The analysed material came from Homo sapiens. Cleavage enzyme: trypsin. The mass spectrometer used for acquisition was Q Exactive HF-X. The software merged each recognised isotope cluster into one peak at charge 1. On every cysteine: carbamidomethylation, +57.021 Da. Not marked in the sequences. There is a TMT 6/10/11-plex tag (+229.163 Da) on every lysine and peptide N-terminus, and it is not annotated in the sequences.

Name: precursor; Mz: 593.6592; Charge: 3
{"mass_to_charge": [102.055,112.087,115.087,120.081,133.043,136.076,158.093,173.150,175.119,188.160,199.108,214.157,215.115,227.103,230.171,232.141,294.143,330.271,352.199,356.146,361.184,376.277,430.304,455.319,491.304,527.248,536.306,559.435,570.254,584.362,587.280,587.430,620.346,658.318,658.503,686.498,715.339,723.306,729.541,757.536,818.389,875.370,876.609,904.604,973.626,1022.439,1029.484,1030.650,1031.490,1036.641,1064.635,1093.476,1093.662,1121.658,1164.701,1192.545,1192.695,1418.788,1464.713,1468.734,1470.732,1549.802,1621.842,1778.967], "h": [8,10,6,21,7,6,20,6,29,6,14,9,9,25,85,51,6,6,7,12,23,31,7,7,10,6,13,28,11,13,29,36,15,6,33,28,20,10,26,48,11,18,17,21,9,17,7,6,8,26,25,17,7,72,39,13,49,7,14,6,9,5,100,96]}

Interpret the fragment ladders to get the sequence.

Charge 3+ and m/z 593.6592 put the neutral mass of the precursor at 1777.956 Da.

y ions, from the C-terminus, starting at water plus a proton (19.018):
y1 175.119: +156.101 = R
y2 232.141: +57.022 = G
y3 361.184: +129.043 = E
y5 587.280: +226.096 = a gap that fits E + P (order open)
y6 658.318: +71.038 = A
y7 715.339: +57.021 = G
y8 875.370: +160.031 = C(+57.02)
y9 1022.439: +147.069 = F
y10 1093.476: +71.037 = A
y11 1192.545: +99.069 = V
Remainder from the last y ion to MH+: 586.42 = K(+229.16) with the terminal +229.16

Start at 1.007 (a proton) and follow the b series from the N-terminus:
b1 587.430: +586.423 = K(+229.16) with the terminal +229.16
b2 686.498: +99.068 = V
b3 757.536: +71.038 = A
b4 904.604: +147.068 = F
b5 1064.635: +160.031 = C(+57.02)
b6 1121.658: +57.023 = G
b7 1192.695: +71.037 = A
b9 1418.788: +226.093 = a gap that fits E + P (order open)
Beyond the last b ion, up to the whole peptide (MH+, less water): 342.16 = a gap that fits R + W (order open)

Combined: KVAFCGA[226.093 Da]EGR. These steps give only the mass of each gap.

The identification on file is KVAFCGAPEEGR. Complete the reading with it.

PE accounts for the 226.093 gap (calc. 226.095).
The peptide's calculated mass is 1777.955 Da.

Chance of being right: 99%
Interpreted peaks:
- y1+, 175.119
- y2+, 232.141
- y3+, 361.184
- y5+, 587.280
- y5++, 294.143
- y6+, 658.318
- y7+, 715.339
- y8+, 875.370
- y9+, 1022.439
- y10+, 1093.476
- y11+, 1192.545
- b1+, 587.430
- b2+, 686.498
- b3+, 757.536
- b4+, 904.604
- b5+, 1064.635
- b6+, 1121.658
- b7+, 1192.695
- b9+, 1418.788
- y1-NH3+, 158.093
- y2-NH3+, 215.115
- y5-NH3+, 570.254
- a1+, 559.435
- a2+, 658.503
- a3+, 729.541
- a4+, 876.609
- a5+, 1036.641
- a6+, 1093.662
- a7+, 1164.701
- parent+, 1778.967
- int PE-CO, 199.108
- int PE, 227.103
- int PEE, 356.146
- immonium E, 102.055
- immonium R-NH3, 112.087
- immonium F, 120.081
- immonium C(cam), 133.043
- intact tag, 230.171